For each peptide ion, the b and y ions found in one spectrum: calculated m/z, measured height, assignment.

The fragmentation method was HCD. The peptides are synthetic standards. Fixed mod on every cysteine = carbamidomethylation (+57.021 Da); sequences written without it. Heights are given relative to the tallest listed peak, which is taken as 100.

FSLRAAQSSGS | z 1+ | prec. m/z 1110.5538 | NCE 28
235.108(16.0) (b2)
465.194(24.0) (y5)
504.293(100.0) (b4)
536.231(24.0) (y6)
575.330(31.0) (b5)
646.367(38.0) (b6)
774.426(37.0) (b7)
861.458(23.0) (b8)
876.453(23.0) (y9)
948.490(25.0) (b9)
1005.511(83.0) (b10)

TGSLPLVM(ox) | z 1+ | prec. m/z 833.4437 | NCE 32
159.076(3.0) (b2)
166.053(16.0) (y1)
246.108(12.0) (b3)
265.122(45.0) (y2)
359.193(4.0) (b4)
378.206(5.0) (y3)
456.245(7.0) (b5)
475.258(100.0) (y4)

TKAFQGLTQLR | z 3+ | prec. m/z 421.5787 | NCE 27
175.119(7.0) (y1)
230.150(8.0) (b2)
259.158(7.0) (y4 2+)
288.203(13.0) (y2)
288.661(2.0) (b5 2+)
301.187(5.0) (b3)
317.171(2.0) (b6 2+)
416.262(26.0) (y3)
448.255(4.0) (b4)
517.309(100.0) (y4)
576.314(2.0) (b5)
630.393(10.0) (y5)
633.336(22.0) (b6)
687.415(30.0) (y6)
746.420(4.0) (b7)
815.473(2.0) (y7)

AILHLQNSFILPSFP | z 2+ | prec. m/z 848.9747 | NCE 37
116.071(95.0) (y1)
185.128(6.0) (b2)
263.139(100.0) (y2)
298.213(4.0) (b3)
350.171(9.0) (y3)
435.271(83.0) (b4)
439.248(17.0) (b8 2+)
447.224(49.0) (y4)
512.782(5.0) (b9 2+)
548.355(70.0) (b5)
560.308(5.0) (y5)
676.414(43.0) (b6)
790.457(34.0) (b7)
877.489(53.0) (b8)
1024.557(85.0) (b9)
1137.641(81.0) (b10)
1250.726(27.0) (b11)

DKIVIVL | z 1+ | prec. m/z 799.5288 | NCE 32
231.170(11.0) (y2)
244.129(36.0) (b2)
344.254(2.0) (y3)
357.213(55.0) (b3)
443.323(2.0) (y4)
456.282(100.0) (b4)
569.366(68.0) (b5)
668.434(35.0) (b6)

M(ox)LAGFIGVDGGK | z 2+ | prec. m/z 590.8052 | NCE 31
147.113(3.0) (y1)
204.134(2.0) (y2)
261.127(55.0) (b2)
261.156(21.0) (y3)
332.164(36.0) (b3)
376.183(23.0) (y4)
389.185(2.0) (b4)
475.251(6.0) (y5)
532.273(47.0) (y6)
536.254(5.0) (b5)
645.357(32.0) (y7)
792.425(15.0) (y8)
849.446(76.0) (y9)
920.484(100.0) (y10)
1033.568(10.0) (y11)

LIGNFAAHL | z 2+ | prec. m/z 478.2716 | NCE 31
132.102(4.0) (y1)
227.175(18.0) (b2)
269.161(64.0) (y2)
284.197(2.0) (b3)
340.198(22.0) (y3)
411.235(12.0) (y4)
421.730(2.0) (y8 2+)
558.303(11.0) (y5)
672.346(6.0) (y6)
729.368(100.0) (y7)
824.441(2.0) (b8)
842.452(17.0) (y8)

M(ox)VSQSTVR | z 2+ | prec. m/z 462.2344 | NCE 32
175.119(13.0) (y1)
247.111(15.0) (b2)
274.187(5.0) (y2)
334.143(3.0) (b3)
375.235(8.0) (y3)
462.267(54.0) (y4)
590.326(16.0) (y5)
677.358(100.0) (y6)
776.426(12.0) (y7)

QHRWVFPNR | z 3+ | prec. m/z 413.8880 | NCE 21
193.611(12.5) (y3 2+)
267.145(8.3) (y4 2+)
354.190(8.3) (b5 2+)
386.215(100.0) (y3)
427.725(4.2) (b6 2+)
487.770(16.7) (y7 2+)
533.283(45.8) (y4)
556.299(12.5) (y8 2+)
608.305(4.2) (b4)
632.352(4.2) (y5)

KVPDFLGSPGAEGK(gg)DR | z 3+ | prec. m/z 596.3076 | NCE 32
175.119(16.0) (y1)
228.171(10.0) (b2)
266.646(3.0) (y3 2+)
290.146(6.0) (y2)
295.156(2.0) (y4 2+)
359.678(3.0) (y5 2+)
379.216(3.0) (b7 2+)
395.196(4.0) (y6 2+)
423.707(2.0) (y7 2+)
440.250(3.0) (b4)
472.233(100.0) (y8 2+)
515.749(5.0) (y9 2+)
532.284(9.0) (y3)
587.319(19.0) (b5)
589.305(75.0) (y4)
718.348(45.0) (y5)
757.424(16.0) (b7)
780.376(11.0) (y14 2+)
789.385(29.0) (y6)
844.456(30.0) (b8)
846.406(63.0) (y7)
943.459(71.0) (y8)
998.531(10.0) (b10)
1030.491(8.0) (y9)
1087.513(27.0) (y10)
1200.597(6.0) (y11)
1347.665(2.0) (y12)

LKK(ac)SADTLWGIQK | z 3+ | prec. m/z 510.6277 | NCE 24
147.113(4.0) (y1)
242.186(1.0) (b2)
275.171(4.0) (y2)
316.182(18.0) (y5 2+)
343.198(6.0) (b6 2+)
372.724(5.0) (y6 2+)
388.255(3.0) (y3)
393.721(15.0) (b7 2+)
412.292(1.0) (b3)
423.248(2.0) (y7 2+)
445.277(40.0) (y4)
450.263(11.0) (b8 2+)
543.303(6.0) (b9 2+)
570.361(2.0) (b5)
571.814(4.0) (b10 2+)
628.356(2.0) (b11 2+)
631.356(100.0) (y5)
685.388(8.0) (b6)
692.385(2.0) (b12 2+)
708.896(2.0) (y12 2+)
744.440(11.0) (y6)
786.436(33.0) (b7)
845.488(5.0) (y7)
899.520(23.0) (b8)
960.515(1.0) (y8)
1142.620(2.0) (b10)

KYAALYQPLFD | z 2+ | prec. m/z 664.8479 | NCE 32
134.045(3.0) (y1)
281.113(66.0) (y2)
292.166(2.0) (b2)
355.697(9.0) (b6 2+)
363.203(5.0) (b3)
394.197(4.0) (y3)
419.727(18.0) (b7 2+)
434.240(8.0) (b4)
468.253(13.0) (b8 2+)
491.250(40.0) (y4)
547.324(37.0) (b5)
619.309(4.0) (y5)
710.387(30.0) (b6)
838.446(100.0) (b7)
935.499(5.0) (b8)
1048.583(33.0) (b9)

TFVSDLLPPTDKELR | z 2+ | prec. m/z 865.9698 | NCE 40
175.119(14.0) (y1)
249.123(45.0) (b2)
288.203(22.0) (y2)
348.192(8.0) (b3)
417.246(2.0) (y3)
429.738(4.0) (y7 2+)
435.224(3.0) (b4)
478.264(8.0) (y8 2+)
545.341(44.0) (y4)
550.251(6.0) (b5)
660.367(6.0) (y5)
663.335(3.0) (b6)
761.415(4.0) (y6)
858.468(15.0) (y7)
955.521(100.0) (y8)
1068.605(13.0) (y9)
1181.689(9.0) (y10)
1296.716(3.0) (y11)
1383.748(9.0) (y12)
1482.816(1.0) (y13)